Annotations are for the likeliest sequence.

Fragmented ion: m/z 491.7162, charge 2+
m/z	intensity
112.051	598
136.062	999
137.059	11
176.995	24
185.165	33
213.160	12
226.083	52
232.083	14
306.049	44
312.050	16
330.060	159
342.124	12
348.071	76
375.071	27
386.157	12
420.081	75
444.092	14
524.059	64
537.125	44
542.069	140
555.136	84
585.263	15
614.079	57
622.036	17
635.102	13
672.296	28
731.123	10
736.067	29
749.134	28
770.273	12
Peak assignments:
  770.273 y6
  213.160 b2
  585.263 y5-H2O
  672.296 y6-H3PO4
  185.165 a2
Proposed peptides:
  VIS[Phospho]PSEDR	45%
  VISPS[Phospho]EDR	10%
Observed mass: 981.418 Da

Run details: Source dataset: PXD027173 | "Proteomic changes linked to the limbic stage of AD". This one is from Homo sapiens. Conditions of this sample: material: brain tissue, entorhinal cortex; clinical group: Alzheimer's disease (Braak stage III-IV); extract: Fe(III)-IMAC phosphopeptide enrichment. The sample was digested using trypsin. Mass spectrometer: Q Exactive HF. Fragmentation method: HCD.